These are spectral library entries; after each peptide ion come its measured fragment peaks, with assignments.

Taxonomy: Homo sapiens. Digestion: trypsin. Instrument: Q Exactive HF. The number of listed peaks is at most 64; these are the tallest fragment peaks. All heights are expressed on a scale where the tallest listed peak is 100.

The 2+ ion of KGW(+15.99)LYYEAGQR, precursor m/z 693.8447
110.072 34
115.087 7
120.081 17
129.103 100
130.087 18
136.076 28 Imm-Y
143.119 10
147.113 33
158.093 8 y(1)-17
169.097 8 b(2)-17
175.120 40 y(1)
183.113 8
185.093 6
185.129 6
185.166 26
199.181 94
200.140 7
213.161 23
226.119 10
227.177 28
228.136 8
230.079 10
230.115 6
237.123 10
244.093 8
244.130 8
261.157 45
343.162 9
360.227 30
400.159 9
406.207 8
454.734 24
459.295 30
472.203 8
474.147 8
558.355 8
560.279 7 y(5)
602.202 9
616.292 16
675.324 7
680.283 11
684.835 9 precursor-18^2+
686.420 6
701.269 14
723.343 17 y(6)
783.332 6
801.468 13
811.386 8
843.437 6
886.410 23 y(7)
894.396 6
908.466 14
930.497 12
931.478 7
965.437 6
999.497 15 y(8)
1027.558 6
1045.521 16
1046.503 7
1058.532 6
1142.533 9
1159.565 33
1201.564 6 y(9)
1258.584 17 y(10)
Confidence: strong, 90%